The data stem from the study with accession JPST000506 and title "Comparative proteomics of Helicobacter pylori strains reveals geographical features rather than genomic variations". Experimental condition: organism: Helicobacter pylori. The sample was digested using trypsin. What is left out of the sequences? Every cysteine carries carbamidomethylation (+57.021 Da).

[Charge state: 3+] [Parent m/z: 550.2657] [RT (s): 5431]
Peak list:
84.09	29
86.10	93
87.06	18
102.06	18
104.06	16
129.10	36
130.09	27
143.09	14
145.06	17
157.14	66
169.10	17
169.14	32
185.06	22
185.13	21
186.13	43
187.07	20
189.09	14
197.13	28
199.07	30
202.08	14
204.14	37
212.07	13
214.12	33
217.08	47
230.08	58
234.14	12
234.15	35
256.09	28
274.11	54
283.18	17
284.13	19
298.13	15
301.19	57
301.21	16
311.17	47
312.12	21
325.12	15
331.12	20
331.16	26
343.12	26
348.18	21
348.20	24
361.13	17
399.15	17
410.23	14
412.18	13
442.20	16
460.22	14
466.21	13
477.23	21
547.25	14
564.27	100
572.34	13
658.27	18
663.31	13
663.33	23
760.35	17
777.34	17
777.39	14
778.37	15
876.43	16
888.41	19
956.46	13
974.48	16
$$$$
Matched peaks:
y2 234.15
y3 348.18
y4 477.23
y5 564.27
y6 663.33
y7 777.39
y8 876.43
b2 185.13
y1-H2O 129.10
y3-NH3 331.16
y5-NH3 547.25
y7-NH3 760.35
y9-NH3 956.46
b4-H2O 311.17
b7-H2O 658.27
a2 157.14
SGE-H2O internal 256.09
SGE internal 274.11
Top candidate: ALSGESMPVNVSENSK
Confidence: firm
Modifications: none; Calculated monoisotopic mass: 1647.7774 Da; Bonds covered: 8 of 15; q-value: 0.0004; Protein: Cadmium, zinc and cobalt-transporting ATPase (cadA, Q59465); Location: 238-253; Neutral mass: 1647.775 Da; Stretches of unproven order: A1-L2, S3-P8, S15-K16